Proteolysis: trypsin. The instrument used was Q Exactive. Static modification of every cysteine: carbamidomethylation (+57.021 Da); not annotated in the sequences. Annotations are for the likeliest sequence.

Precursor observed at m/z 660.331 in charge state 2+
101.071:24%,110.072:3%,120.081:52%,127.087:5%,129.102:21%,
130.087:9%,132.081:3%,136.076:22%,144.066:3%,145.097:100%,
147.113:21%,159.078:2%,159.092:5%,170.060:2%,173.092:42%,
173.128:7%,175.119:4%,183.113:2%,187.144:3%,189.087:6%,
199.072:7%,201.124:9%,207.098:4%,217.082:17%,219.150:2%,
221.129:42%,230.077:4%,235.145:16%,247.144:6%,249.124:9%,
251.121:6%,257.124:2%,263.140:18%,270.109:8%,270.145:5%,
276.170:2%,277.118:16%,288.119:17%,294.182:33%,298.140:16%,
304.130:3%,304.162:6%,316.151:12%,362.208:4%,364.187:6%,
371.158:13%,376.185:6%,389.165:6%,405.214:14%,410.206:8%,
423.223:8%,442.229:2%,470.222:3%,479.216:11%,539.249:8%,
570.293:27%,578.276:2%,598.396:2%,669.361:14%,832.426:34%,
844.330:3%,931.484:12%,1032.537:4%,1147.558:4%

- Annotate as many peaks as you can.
  147.11 y1, 294.18 y2, 423.22 y3, 570.29 y4, 669.36 y5, 832.43 y6, 931.48 y7, 1032.54 y8, 1147.56 y9, 173.09 b2, 288.12 b3, 389.17 b4, 129.10 y1-H2O, 130.09 y1-NH3, 276.17 y2-H2O, 405.21 y3-H2O, 270.11 b3-H2O, 371.16 b4-H2O, 470.22 b5-H2O, 145.10 a2, 173.13 int. TV-CO, 183.11 int. TV-H2O, 189.09 int. DT-CO, 199.07 int. DT-H2O, 201.12 int. TV, 217.08 int. DT, 219.15 int. VF-CO, 235.15 int. VY-CO, 247.14 int. VF, 249.12 int. FE-CO, 263.14 int. VY, 277.12 int. FE, 298.14 int. DTV-H2O, 316.15 int. DTV, 362.21 int. VYV, 364.19 int. TVY, 376.19 int. VFE, 410.21 int. YVF, 479.22 int. DTVY, 539.25 int. YVFE, 120.08 imm F, 136.08 imm Y

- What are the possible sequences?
  - TADTVYVFEFK, high

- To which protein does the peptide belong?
  ATPase AAA (TPE_0958, S6A898, Treponema pedis), residues 478 to 488 (shared; other genes: 1).